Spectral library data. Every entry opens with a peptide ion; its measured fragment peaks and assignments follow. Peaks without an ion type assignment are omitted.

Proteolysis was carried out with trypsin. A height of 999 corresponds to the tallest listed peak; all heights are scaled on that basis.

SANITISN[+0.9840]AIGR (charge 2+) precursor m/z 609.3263
131.081 146 a2+
175.122 345 y1+
273.120 329 b3+
416.259 426 y4+
469.239 112 b5-H2O+
531.288 196 y5+
618.321 620 y6+
731.405 442 y7+
832.453 999 y8+
945.537 180 y9+
Probability correct: 0.98

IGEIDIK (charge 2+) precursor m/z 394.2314
129.102 191 y1-H2O+
147.112 224 y1+
171.114 128 b2+
260.197 404 y2+
300.155 95 b3+
415.182 346 int(GEID)
488.307 111 y4+
500.272 57 a5+
528.265 80 b5+
617.350 113 y5+
674.371 999 y6+
Probability correct: 0.95

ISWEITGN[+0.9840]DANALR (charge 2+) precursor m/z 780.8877
159.091 414 imm. W
369.192 162 b3-H2O+
403.161 180 int(SWE)
516.246 207 b4+
544.324 156 y5+
659.346 273 y6+
774.373 172 y7+
831.396 574 y8+
932.443 999 y9+
1045.527 566 y10+
1156.564 84 y11-H2O+
1174.569 273 y11+
Probability correct: 0.99